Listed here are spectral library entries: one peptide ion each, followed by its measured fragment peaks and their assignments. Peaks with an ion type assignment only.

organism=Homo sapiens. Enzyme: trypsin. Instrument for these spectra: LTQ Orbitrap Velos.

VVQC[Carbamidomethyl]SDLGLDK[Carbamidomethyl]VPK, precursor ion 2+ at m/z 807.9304
129.102[173] <y1-H2O>
130.086[41] <y1-NH3>
133.042[39] <C(cam) immonium>
147.113[215] <y1>
171.149[708] <a2>
199.144[296] <b2>
226.155[227] <y2-H2O>
244.165[999] <y2>
286.139[46] <int(DLG)>
327.202[307] <b3>
343.233[56] <y3>
363.096[221] <int(C[Carbamidomethyl]SD)>
373.171[51] <int(SDLG)>
388.166[38] <int(VQC[Carbamidomethyl])>
399.224[124] <int(DLGL)>
400.219[141] <int(DK[Carbamidomethyl]V)>
414.232[82] <int(LDK[Carbamidomethyl])>
471.254[128] <int(GLDK[Carbamidomethyl])>
476.179[54] <int(C[Carbamidomethyl]SDL)>
491.153[46] <int(QC[Carbamidomethyl]SD)>
513.302[33] <int(LDK[Carbamidomethyl]V)>
528.347[250] <y4>
643.378[117] <y5>
689.288[33] <b6>
699.852[158] <y12-H2O++>
756.457[44] <y6>
813.482[352] <y7>
841.394[42] <b8-H2O>
926.569[145] <y8>
1041.592[51] <y9>
1128.611[127] <y10>
1288.658[161] <y11>
1399.693[83] <y12-NH3>
Confidence: probable